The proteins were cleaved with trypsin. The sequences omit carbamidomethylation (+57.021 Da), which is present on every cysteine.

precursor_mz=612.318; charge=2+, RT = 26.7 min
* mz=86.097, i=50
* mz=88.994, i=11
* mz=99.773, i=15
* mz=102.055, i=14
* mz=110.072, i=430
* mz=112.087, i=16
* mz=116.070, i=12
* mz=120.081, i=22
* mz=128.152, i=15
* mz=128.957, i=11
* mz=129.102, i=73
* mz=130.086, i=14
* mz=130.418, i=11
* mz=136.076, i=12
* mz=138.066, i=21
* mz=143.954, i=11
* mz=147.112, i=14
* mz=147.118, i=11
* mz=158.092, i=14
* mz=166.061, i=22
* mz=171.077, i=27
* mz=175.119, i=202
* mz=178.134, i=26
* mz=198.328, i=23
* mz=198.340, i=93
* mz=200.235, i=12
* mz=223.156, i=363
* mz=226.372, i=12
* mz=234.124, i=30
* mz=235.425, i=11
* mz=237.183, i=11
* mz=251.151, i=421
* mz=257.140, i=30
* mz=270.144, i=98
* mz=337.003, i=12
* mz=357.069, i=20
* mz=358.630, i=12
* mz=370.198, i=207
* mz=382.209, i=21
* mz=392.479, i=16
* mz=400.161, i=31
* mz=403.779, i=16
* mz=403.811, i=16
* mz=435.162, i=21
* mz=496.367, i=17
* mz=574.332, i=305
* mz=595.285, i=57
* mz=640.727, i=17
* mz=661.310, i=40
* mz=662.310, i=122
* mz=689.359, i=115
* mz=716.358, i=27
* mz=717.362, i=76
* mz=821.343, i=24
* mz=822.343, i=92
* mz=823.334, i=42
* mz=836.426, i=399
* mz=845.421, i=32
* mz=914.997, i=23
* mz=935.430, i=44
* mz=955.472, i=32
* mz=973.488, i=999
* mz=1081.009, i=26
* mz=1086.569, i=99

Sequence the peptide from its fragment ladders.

Neutral precursor mass: 1222.621 Da, from m/z 612.318 at charge 2+.

From a start of water plus a proton (19.018), the y ions read from the C-terminal end:
y1 175.119: +156.101 = R
y 574.332: +399.213 = an unresolved gap
y 689.359: +115.027 = D
y 836.426: +147.067 = F
y 973.488: +137.062 = H
y 1086.569: +113.081 = L/I
The whole peptide (MH+) lies 137.06 above the last y ion, matching H

What the steps support is HLHFD{399.213}R; they leave the rest open. Mass does not tell L from I, so L stands for either.

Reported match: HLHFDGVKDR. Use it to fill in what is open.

399.213 = GVKD (calculated 399.212)
Whole peptide: calculated 1222.621 Da, measured 1222.621.

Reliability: 99%
Assigned peaks: 86.097 = imm L/I, 110.072 = imm H, 112.087 = imm R-NH3, 120.081 = imm F, 158.092 = y1-NH3, 175.119 = y1, 223.156 = a2, 251.151 = b2, 370.198 = b3-H2O, 400.161 = internal HFD, 574.332 = y5, 689.359 = y6, 836.426 = y7, 955.472 = y8-H2O, 973.488 = y8, 1086.569 = y9